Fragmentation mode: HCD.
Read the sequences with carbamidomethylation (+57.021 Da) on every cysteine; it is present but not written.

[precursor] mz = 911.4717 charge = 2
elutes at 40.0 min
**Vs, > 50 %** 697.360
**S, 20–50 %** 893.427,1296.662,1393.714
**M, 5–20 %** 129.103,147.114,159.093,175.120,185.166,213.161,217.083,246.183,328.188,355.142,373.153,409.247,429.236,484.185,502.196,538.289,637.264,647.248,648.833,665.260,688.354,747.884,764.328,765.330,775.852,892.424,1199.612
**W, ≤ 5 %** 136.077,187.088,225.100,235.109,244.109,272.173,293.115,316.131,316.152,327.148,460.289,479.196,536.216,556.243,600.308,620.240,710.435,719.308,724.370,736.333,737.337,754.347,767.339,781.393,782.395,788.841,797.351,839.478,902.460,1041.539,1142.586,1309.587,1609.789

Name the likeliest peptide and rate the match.
IVDTPPGTSDEHLSVVR
Confidence: almost certain, 99%

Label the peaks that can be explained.
mz,ion
175.120,y1
185.166,a2
213.161,b2
217.083,int. DT
316.152,int. VDT
328.188,b3
429.236,b4
460.289,y4
600.308,y11++
648.833,y12++
688.354,y13-H2O++
697.360,y13++
710.435,y6
747.884,y14++
839.478,y7
1041.539,y9
1142.586,y10
1199.612,y11
1296.662,y12
1393.714,y13
1609.789,y15

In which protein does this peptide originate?
Cytosolic Fe-S cluster assembly factor NUBP1 (NUBP1, P53384), residues 169 to 185.

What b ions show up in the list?
b2, b3 and b4.